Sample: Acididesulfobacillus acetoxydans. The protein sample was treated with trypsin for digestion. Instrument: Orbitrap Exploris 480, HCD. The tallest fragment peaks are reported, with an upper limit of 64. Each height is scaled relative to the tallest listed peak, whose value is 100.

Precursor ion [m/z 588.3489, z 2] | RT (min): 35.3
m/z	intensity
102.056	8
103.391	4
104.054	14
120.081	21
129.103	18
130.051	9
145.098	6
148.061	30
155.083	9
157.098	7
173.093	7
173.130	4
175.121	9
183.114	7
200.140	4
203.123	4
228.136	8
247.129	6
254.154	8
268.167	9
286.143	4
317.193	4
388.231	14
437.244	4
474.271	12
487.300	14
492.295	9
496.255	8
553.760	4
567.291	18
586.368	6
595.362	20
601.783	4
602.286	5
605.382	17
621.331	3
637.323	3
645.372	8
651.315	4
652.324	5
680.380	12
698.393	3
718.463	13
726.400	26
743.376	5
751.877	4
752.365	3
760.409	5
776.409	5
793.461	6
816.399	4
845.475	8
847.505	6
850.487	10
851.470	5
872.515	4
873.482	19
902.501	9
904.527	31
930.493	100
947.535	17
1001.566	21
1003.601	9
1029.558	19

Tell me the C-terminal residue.
R, arginine.

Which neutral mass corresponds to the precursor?
1174.683 Da. Working: subtract the proton mass 1.00728 from the m/z, then multiply by 2.

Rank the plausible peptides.
ATVGEILFLGR
Probability correct: 99%

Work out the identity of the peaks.
102.056 immonium E
120.081 immonium F
145.098 a_2
155.083 b_2-H2O
173.093 b_2
175.121 y_1
254.154 b_3-H2O
286.143 int(VGE)
492.295 y_4
605.382 y_5
718.463 y_6
847.505 y_7
904.527 y_8
1001.566 b_10
1003.601 y_9
Probably co-isolated: RPIIDMFGVE/2 at m/z 588.81, with y_1 148.061, y_2 247.129, b_5 595.362, b_6 726.400, b_8 930.493, b_9 1029.558